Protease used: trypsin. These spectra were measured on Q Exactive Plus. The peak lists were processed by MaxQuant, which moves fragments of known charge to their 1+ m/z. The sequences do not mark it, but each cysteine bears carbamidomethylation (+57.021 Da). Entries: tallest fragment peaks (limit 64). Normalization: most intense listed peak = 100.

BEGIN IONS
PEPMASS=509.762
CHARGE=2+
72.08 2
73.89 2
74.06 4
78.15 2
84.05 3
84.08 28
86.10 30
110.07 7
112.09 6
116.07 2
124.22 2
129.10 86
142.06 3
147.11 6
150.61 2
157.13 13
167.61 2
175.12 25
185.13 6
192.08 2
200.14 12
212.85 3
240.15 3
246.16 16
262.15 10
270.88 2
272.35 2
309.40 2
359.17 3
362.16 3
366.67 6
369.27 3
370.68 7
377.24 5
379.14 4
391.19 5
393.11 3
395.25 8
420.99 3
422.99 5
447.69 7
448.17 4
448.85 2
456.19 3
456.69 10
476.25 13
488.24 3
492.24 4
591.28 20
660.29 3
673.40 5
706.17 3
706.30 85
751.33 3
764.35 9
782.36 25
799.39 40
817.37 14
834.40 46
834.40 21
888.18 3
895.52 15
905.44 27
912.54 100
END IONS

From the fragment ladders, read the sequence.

With a charge of 2+, the precursor at m/z 509.762 amounts to 1017.509 Da as a neutral molecule.

The y ladder begins at 19.018 (water plus a proton) and is read from the C-terminus:
y1 175.12: +156.10 = R
y2 246.16: +71.04 = A
y4 476.25: +230.09 = possibly E + T, or M + V
y5 591.28: +115.03 = D
y6 706.30: +115.02 = a mass that would fit D
y7 834.40: +128.10 = K
y8 905.44: +71.04 = A
How far from the last y ion to MH+? 113.08 = L/I

Together the steps give LAK[115.02]D[230.09]AR, with each open stretch written as its mass. Any L could be I.

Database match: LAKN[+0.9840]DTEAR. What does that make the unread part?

N[+0.9840] accounts for the 115.02 gap (calc. 115.027).
TE accounts for the 230.09 gap (calc. 230.090).
Its calculated mass is 1017.509 Da, and the precursor gives 1017.509.

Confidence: 0.99
Peak labels: 74.06 -> Imm-T | 84.05 -> Imm-E-H2O | 84.08 -> Imm-K-NH3 | 86.10 -> Imm-L/I | 112.09 -> Imm-R-NH3 | 157.13 -> a2 | 175.12 -> y1 | 185.13 -> b2 | 246.16 -> y2 | 476.25 -> y4 | 591.28 -> y5 | 706.30 -> y6 | 817.37 -> y7-NH3 | 834.40 -> y7 | 905.44 -> y8